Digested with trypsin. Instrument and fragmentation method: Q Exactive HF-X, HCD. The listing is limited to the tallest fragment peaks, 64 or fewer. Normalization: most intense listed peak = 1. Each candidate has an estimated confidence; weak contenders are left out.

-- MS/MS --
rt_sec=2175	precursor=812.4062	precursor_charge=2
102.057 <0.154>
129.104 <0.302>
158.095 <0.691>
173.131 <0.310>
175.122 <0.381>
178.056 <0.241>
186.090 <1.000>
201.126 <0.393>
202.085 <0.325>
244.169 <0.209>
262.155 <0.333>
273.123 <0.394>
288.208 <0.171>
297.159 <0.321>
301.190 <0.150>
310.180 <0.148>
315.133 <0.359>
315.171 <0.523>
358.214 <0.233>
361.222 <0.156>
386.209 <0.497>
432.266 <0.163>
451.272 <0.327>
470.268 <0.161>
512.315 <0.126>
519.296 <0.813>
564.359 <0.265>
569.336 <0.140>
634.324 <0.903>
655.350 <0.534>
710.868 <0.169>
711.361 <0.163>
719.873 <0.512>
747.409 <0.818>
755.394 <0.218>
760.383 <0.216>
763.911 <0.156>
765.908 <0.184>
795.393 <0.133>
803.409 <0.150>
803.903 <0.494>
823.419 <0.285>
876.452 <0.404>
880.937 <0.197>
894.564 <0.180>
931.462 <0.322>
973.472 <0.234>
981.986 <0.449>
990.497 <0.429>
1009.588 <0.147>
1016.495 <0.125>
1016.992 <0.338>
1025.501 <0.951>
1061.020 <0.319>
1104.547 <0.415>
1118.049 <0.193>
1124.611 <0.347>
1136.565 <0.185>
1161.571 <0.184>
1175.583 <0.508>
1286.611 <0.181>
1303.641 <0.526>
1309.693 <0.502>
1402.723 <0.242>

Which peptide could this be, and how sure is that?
{"NAEGQDDTTKLYLR": "probable"}

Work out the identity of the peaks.
102.057 imm(E) | 158.095 a(2) | 175.122 y(1) | 186.090 b(2) | 288.208 y(2) | 315.133 b(3) | 451.272 y(3) | 564.359 y(4) | 655.350 y(11)²⁺ | 710.868 y(12)-H2O²⁺ | 711.361 y(12)-NH3²⁺ | 719.873 y(12)²⁺ | 755.394 y(13)²⁺ | 803.409 parent-H2O²⁺ | 803.903 parent-NH3²⁺ | 1009.588 y(8) | 1124.611 y(9) | 1309.693 y(11)